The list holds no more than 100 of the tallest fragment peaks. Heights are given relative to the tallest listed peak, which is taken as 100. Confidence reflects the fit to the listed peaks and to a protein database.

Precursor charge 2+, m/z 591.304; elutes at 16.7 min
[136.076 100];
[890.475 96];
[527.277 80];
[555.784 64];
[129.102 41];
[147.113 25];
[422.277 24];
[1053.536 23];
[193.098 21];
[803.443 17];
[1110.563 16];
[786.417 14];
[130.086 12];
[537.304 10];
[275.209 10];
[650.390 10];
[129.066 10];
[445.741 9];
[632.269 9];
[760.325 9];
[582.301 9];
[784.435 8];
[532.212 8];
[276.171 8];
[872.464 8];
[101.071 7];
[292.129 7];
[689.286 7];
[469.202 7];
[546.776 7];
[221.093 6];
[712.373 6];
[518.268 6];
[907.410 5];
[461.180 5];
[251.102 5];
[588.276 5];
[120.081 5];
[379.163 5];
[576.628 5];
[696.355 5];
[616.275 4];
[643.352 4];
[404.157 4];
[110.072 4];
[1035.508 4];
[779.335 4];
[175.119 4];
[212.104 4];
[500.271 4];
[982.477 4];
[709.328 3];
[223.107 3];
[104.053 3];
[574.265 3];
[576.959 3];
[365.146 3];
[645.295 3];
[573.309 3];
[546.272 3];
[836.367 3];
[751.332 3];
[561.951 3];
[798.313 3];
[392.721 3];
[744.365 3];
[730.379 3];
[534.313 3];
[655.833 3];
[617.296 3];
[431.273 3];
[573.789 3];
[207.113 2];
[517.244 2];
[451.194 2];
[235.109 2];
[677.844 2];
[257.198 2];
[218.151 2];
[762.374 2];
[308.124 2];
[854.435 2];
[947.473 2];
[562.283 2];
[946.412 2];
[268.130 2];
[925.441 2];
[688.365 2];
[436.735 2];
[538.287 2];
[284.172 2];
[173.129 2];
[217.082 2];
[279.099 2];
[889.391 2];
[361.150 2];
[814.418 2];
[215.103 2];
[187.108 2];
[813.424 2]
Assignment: AGYSH(ox)IDFKK
How sure: 90%
Modifications: oxidation on H5 | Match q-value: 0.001 | From protein: Small ribosomal subunit protein uS3 (rps3, Q6LXE7) | Protein positions: 27-36 | Organism: Methanococcus maripaludis | Stretches of unproven order: none
Labelled peaks: y1 at 147.11, y2 at 275.21, y3 at 422.28, y4 at 537.30, y5 at 650.39, y6 at 803.44, y7 at 890.48, y7(2+) at 445.74, y8 at 1053.54, y8(2+) at 527.28, y9 at 1110.56, y9(2+) at 555.78, b2 at 129.07, b3 at 292.13, b4 at 379.16, b5 at 532.21, b6 at 645.30, b7 at 760.33, y1-H2O at 129.10, y1-NH3 at 130.09, y2-H2O at 257.20, y6-NH3 at 786.42, y7-H2O at 872.46, y7-H2O(2+) at 436.74, y8-H2O(2+) at 518.27, y9-H2O(2+) at 546.78, b4-H2O at 361.15, b8-H2O at 889.39, a2 at 101.07, precursor-H2O(2+) at 582.30, internal GY-CO at 193.10, internal GY at 221.09, internal YS-CO at 223.11, internal YS at 251.10, internal FK at 276.17, internal GYS at 308.12, internal YSH(ox) at 404.16, internal GYSH(ox) at 461.18, internal SH(ox)ID at 469.20, internal YSH(ox)I at 517.24, Imm-H at 110.07, Imm-F at 120.08, Imm-Y at 136.08

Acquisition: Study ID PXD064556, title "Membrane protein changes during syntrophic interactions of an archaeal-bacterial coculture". The study covers Nitratidesulfovibrio vulgaris str. Hildenborough and Methanococcus maripaludis S2. The sample: treatment: monoculture; material: whole cells; medium: CCMA medium, anaerobic, 37 °C; time: stationary phase. Digestion enzyme: trypsin. Spectra were recorded on Orbitrap Exploris 480 using HCD fragmentation.